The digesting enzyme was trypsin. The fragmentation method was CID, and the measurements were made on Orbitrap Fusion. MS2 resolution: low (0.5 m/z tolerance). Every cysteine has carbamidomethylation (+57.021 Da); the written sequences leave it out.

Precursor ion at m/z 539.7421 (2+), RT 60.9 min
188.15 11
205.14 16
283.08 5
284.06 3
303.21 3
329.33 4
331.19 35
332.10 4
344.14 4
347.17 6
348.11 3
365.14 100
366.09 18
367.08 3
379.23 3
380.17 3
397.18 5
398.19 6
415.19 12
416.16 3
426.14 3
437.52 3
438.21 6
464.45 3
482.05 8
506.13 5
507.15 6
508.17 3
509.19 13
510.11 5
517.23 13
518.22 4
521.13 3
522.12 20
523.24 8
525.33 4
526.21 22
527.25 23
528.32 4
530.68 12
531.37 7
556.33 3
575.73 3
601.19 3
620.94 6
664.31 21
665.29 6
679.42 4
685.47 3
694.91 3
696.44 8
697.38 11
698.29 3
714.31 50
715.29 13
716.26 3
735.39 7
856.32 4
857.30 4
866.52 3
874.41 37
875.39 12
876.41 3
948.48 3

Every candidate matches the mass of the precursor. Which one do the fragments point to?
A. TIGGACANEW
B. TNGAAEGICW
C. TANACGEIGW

Answer: B

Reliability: secure, 99%
Interpreted peaks: y2+ 365.14 | b8+ 714.31 | b9+ 874.41 | b6-NH3+ 527.25 | b6-H2O+ 526.21 | y5+ 664.31 | y2+ M+1 366.09 | y1+ 205.14 | y4-H2O+ 517.23 | b8+ M+1 715.29 | b5+ 415.19 | b9+ M+1 875.39 | prec-H2O++ 530.68 | a2+ 188.15 | b8-NH3+ 697.38 | b8-H2O+ 696.44 | y6+ 735.39 | y2-H2O+ 347.17 | b5-NH3+ 398.19 | y5+ M+1 665.29 | b5-H2O+ 397.18 | b6-NH3+ M+1 528.32 | b4+ 344.14 | b9-NH3+ 857.30 | b9-H2O+ 856.32 | b8-NH3+ M+1 698.29 | b7+ 601.19 | b5+ M+1 416.16